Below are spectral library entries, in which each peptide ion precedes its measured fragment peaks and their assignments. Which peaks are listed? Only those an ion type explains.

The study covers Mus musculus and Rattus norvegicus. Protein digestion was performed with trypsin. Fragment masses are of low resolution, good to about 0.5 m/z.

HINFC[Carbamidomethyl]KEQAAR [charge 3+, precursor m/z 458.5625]
251.04 181 b2
317.21 103 y3
365.07 91 b3
431.60 569 y7(2+)
512.22 169 b4
529.35 161 b8(2+)
562.32 999 y9(2+)
574.31 494 y5
618.74 307 y10(2+)
672.25 140 b5
702.32 156 y6
Chance of being right: 0.99

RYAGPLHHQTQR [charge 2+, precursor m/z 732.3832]
374.23 294 b3-NH3
545.59 383 b5
651.36 162 y5-H2O
658.42 226 b6
669.43 822 y5
795.37 999 b7
806.43 263 y6
932.60 158 b8
1073.54 232 y9
1144.68 301 y10
Chance of being right: 0.99